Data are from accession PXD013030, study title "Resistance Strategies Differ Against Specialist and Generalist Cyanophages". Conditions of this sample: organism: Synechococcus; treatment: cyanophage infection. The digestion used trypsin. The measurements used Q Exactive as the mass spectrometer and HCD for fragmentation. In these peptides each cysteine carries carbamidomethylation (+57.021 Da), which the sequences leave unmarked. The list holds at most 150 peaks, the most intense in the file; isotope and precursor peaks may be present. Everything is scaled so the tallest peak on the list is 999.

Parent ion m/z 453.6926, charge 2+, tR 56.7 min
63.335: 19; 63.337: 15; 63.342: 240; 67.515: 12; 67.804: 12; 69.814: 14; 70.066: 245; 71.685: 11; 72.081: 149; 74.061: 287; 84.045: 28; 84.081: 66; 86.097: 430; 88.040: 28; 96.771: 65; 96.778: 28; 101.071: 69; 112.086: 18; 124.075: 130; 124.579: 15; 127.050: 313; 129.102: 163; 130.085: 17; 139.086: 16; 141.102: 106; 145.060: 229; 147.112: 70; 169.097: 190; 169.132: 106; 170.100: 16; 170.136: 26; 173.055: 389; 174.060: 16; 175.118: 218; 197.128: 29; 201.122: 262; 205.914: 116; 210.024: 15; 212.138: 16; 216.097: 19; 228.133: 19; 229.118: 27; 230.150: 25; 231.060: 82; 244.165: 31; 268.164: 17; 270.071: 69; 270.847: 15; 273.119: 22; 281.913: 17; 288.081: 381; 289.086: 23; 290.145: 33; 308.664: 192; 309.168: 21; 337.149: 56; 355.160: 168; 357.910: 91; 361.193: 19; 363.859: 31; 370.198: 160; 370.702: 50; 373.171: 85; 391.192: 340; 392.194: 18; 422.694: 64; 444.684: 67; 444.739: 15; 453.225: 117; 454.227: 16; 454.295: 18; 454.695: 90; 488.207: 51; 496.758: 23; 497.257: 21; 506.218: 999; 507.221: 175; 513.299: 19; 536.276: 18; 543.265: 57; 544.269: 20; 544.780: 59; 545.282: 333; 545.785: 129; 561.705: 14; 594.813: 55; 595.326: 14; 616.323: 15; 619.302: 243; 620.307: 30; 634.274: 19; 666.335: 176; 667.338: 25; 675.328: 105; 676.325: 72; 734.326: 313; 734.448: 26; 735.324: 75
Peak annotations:
mz,ion
175.118,y1
290.145,y2
391.192,y3
506.218,y4
619.302,y5
734.326,y6
173.055,b2
288.081,b3
273.119,y2-NH3
488.207,y4-H2O
270.071,b3-H2O
145.060,a2
444.684,precursor-H2O++
201.122,DI-CO internal
229.118,DI internal
231.060,DD internal
74.061,imm. T
86.097,imm. L/I
88.040,imm. D
112.086,imm. R-NH3
174.060,b2 isotope
289.086,b3 isotope
392.194,y3 isotope
507.221,y4 isotope
620.307,y5 isotope
735.324,y6 isotope
Putative IDs: {"GDDIDTDR": "almost certain"}
Mods: none | Calculated mass: 905.3727 Da | Intensity explained: 50% | Backbone bonds with an ion: 6 of 7 | Neutral mass: 905.371 Da | Stretches of unproven order: G1-D2